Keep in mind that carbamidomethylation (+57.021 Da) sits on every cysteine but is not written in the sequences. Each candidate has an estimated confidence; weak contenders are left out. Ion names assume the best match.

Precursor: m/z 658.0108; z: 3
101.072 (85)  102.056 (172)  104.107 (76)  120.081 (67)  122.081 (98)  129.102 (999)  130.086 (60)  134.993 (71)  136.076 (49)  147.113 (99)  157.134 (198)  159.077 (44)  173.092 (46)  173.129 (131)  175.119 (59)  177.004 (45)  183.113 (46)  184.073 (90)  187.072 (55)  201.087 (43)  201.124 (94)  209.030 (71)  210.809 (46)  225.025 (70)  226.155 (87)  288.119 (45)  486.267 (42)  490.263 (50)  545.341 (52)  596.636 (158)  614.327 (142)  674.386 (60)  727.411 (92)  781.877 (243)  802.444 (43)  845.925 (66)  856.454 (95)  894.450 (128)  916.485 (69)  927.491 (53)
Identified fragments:
y_1 +K 147.113
y_4 +LRE 545.341
y_5 +E 674.386
y_6 +Q 802.444
y_7 +N 916.485
b_4 486.267
b_5 +Q 614.327
b_6 +L 727.411
b_7 +E 856.454
b_8 +A 927.491
y_1-H2O 129.102
y_1-NH3 130.086
immonium Q 101.072
immonium E 102.056
Candidate sequences:
1. TRVEQLEAENQELREK (confidence 99%)
Mods: none
Molecular formula: C81H138N26O31
Monoisotopic mass: 1971.0021 Da
Mass error: +4.3 ppm
Cleavages seen: 10 of 15
Taxon: Macrostomum lignano
Neutral mass: 1971.011 Da

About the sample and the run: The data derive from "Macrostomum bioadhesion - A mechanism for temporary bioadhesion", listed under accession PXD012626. The biological source of the sample is Macrostomum lignano. The sample: strain: DV1. The proteins underwent trypsin digestion. The instrument in this experiment was Q Exactive; ions were fragmented by HCD.